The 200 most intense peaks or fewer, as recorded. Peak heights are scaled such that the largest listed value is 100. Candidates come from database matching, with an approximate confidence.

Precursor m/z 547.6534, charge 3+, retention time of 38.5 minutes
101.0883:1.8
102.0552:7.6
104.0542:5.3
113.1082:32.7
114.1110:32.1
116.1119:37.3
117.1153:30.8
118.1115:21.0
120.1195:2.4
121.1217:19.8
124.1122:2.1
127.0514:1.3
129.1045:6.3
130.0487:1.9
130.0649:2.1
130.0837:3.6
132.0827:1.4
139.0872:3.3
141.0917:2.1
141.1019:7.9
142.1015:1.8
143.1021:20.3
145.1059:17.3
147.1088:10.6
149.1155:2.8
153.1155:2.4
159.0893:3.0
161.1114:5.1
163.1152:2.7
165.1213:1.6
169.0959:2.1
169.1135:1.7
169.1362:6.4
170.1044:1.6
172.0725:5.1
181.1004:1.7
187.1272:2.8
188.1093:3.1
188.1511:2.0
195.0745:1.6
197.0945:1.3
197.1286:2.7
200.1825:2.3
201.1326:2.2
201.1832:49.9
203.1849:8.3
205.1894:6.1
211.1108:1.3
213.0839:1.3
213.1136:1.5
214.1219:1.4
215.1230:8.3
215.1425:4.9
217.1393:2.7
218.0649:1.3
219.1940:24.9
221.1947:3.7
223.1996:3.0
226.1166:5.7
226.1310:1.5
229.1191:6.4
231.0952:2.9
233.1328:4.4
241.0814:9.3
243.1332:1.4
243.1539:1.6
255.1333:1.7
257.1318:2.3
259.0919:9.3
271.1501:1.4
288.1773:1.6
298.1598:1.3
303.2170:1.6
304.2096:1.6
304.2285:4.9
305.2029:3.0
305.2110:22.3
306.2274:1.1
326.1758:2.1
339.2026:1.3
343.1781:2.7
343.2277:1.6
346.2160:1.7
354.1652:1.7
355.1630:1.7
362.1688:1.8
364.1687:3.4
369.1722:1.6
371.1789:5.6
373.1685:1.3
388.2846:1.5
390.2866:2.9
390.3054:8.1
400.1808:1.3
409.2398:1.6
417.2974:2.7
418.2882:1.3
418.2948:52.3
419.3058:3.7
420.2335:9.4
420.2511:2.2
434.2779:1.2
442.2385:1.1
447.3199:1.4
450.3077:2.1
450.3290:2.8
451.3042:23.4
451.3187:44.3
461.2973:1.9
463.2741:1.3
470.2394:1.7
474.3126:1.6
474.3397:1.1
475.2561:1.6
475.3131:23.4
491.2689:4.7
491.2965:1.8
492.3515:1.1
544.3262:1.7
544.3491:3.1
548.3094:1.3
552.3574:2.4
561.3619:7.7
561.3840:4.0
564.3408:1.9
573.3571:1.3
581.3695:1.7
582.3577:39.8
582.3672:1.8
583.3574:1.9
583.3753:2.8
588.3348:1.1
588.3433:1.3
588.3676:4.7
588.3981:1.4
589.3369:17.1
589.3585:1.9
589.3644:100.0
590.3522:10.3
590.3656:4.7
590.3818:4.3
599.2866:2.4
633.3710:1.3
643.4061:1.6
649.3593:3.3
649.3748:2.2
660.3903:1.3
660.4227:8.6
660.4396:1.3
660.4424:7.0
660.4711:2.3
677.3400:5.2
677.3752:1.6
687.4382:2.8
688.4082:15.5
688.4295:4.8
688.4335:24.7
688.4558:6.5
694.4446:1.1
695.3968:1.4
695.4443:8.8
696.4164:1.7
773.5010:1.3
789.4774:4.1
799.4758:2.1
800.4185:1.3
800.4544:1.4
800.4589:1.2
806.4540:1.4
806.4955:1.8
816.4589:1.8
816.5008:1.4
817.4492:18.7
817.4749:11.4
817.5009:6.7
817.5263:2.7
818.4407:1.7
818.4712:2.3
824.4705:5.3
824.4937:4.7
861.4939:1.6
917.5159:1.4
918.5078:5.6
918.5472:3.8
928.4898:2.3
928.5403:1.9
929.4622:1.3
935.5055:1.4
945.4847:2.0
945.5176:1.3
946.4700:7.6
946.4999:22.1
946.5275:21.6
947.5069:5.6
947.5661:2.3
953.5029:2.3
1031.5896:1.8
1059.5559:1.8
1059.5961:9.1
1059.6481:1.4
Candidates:
#1 (itraq8)-IGNVEELMK(itraq8) (prob. 0.99)
Theoretical neutral mass: 1639.9429 Da; Precursor error: -2.7 ppm; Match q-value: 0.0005; Source protein: Iron-sulfur cluster carrier protein (TEU_06245, A0A097QU08); Species: Thermococcus eurythermalis; Order not fixed by the main ion series: none
Matched peaks:
* 589.3644 = b(3)
* 418.2948 = b(1)
* 451.3187 = y(1)
* 582.3577 = y(2)
* 116.1119 = reporter
* 113.1082 = reporter
* 114.1110 = reporter
* 117.1153 = reporter
* 475.3131 = b(2)
* 305.2110 = intact tag
* 946.5275 = b(6)
* 118.1115 = reporter
* 121.1217 = reporter
* 817.4749 = b(5)
* 1059.5961 = b(7)
* 695.4443 = y(3)
* 390.3054 = a(1)
* 561.3619 = a(3)
* 102.0552 = imm. E
* 918.5078 = a(6)
* 104.0542 = imm. M
* 688.4295 = b(4)
* 824.4937 = y(4)
* 590.3656 = b(3) isotope
* 789.4774 = a(5)
* 419.3058 = b(1) isotope
* 120.1195 = reporter
* 928.4898 = b(6)-H2O
* 799.4758 = b(5)-H2O
* 564.3408 = y(2)-H2O
* 583.3574 = y(2) isotope
* 806.4955 = y(4)-H2O
* 447.3199 = a(2)
* 800.4544 = b(5)-NH3
* 935.5055 = y(5)-H2O
* 660.4396 = a(4)
* 400.1808 = int GNVE

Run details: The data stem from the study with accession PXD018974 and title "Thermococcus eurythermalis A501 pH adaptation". Species: Thermococcus eurythermalis. Digestion protease: trypsin. Measurements were performed with TripleTOF 5600 as the instrument.